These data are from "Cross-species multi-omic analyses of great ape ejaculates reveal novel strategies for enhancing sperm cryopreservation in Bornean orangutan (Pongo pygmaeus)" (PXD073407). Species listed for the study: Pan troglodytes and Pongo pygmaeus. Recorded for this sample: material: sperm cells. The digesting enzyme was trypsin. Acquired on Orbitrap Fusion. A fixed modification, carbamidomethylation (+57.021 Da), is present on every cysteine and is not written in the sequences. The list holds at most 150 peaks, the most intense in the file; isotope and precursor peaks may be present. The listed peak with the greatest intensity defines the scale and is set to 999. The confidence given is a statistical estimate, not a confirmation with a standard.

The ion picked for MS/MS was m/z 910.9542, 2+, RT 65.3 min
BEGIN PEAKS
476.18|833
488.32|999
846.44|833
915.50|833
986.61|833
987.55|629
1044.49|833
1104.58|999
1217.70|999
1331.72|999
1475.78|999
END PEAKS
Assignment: DCLSQSRKLAEELGSK (low)
Ions assigned:
476.18 → b4
846.44 → y8
1217.70 → y11